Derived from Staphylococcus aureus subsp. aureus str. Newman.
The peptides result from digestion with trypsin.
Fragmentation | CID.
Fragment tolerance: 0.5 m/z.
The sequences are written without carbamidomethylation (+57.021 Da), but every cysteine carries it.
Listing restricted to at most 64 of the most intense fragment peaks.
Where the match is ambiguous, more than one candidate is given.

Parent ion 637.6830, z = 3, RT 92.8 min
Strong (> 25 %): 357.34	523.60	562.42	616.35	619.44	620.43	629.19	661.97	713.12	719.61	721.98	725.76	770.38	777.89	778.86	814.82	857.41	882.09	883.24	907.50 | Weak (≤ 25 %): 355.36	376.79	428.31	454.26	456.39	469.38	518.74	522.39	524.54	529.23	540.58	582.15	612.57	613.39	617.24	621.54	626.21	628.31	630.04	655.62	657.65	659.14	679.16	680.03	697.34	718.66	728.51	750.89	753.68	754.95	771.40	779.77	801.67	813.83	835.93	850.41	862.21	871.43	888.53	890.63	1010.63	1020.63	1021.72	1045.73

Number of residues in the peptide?
18 residues in total.

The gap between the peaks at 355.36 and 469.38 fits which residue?
The step is 114.02; asparagine (N) has residue mass 114.04 and matches it.

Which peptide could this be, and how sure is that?
#1 GIIANPNCSTIQSVVPLK (almost certain, 99%)

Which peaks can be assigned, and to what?
357.34: y3 | 456.39: y4 | 770.38: y7 | 616.35: y11(2+) | 721.98: y13(2+) | 778.86: y14(2+) | 814.82: y15(2+) | 355.36: b4 | 469.38: b5 | 679.16: b13(2+) | 728.51: b14(2+) | 777.89: b15(2+) | 562.42: b11-18(2+) | 719.61: b14-18(2+) | 771.40: y7 13C